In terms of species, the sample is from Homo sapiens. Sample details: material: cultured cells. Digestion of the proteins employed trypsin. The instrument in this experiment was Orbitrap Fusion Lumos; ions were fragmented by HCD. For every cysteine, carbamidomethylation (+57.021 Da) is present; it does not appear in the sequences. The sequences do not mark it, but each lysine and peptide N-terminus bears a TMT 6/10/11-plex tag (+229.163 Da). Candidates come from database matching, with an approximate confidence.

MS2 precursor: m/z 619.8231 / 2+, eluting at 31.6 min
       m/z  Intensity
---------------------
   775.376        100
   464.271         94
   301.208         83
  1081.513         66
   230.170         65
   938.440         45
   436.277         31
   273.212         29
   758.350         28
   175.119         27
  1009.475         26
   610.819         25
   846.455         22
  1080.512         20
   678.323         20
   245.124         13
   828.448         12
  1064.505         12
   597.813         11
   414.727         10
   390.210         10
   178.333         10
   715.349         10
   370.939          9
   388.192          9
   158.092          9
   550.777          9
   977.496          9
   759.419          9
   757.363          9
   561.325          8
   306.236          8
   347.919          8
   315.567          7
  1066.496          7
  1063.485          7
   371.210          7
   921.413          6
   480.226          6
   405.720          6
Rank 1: AYPPTSMSR [almost certain, 99%]
Elemental formula: C51[13C]4H88N13[15N]O16S; Calculated monoisotopic mass: 1237.6328 Da; Explained intensity: 73%; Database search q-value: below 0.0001; From protein: NAD(P)H-hydrate epimerase (NAXE, Q8NCW5); Measured neutral mass: 1237.632 Da; Residues whose order the peaks leave open: P4-T5
Marked peaks: 775.376 [y7], 464.271 [b2], 301.208 [b1], 230.170 [whole tag], 938.440 [y8], 436.277 [a2], 273.212 [a1], 758.350 [y7-NH3], 175.119 [y1], 610.819 [prec-H2O++], 846.455 [b6], 678.323 [y6], 245.124 [y2-NH3], 828.448 [b6-H2O], 388.192 [y7++], 158.092 [y1-NH3], 977.496 [b7], 759.419 [b5], 757.363 [y7-H2O], 561.325 [b3], 921.413 [y8-NH3], 480.226 [y4]